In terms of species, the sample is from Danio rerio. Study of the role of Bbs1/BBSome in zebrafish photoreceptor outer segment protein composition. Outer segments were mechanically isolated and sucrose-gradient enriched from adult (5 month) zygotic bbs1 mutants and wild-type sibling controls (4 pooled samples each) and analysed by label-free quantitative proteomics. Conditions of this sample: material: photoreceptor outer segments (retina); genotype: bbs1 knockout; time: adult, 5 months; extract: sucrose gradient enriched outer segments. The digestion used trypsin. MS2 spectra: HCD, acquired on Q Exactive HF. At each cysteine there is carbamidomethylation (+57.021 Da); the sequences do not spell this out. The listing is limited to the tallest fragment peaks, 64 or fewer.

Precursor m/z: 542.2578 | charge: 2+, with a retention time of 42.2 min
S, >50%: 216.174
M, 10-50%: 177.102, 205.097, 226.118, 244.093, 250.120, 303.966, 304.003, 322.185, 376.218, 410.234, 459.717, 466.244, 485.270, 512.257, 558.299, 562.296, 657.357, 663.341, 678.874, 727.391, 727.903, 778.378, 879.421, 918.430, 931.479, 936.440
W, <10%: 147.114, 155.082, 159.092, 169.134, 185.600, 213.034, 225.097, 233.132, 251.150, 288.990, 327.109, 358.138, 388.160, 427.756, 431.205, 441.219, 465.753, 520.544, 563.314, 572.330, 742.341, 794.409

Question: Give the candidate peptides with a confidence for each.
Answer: FGTDTWGATK - 0.99

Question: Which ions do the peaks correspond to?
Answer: 147.114 y1+; 376.218 y4+; 562.296 y5+; 663.341 y6+; 778.378 y7+; 879.421 y8+; 936.440 y9+; 205.097 b2+; 431.205 y8-H2O++; 918.430 y9-H2O+; 459.717 y9-H2O++; 177.102 a2+; 159.092 W immonium

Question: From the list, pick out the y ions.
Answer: y1, y4, y5, y6, y7, y8 and y9.

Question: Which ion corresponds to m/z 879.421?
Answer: The signal at m/z 879.421 corresponds to y8+, namely the last 8 residues (TDTWGATK), charge 1+.

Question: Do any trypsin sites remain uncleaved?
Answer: No site was missed.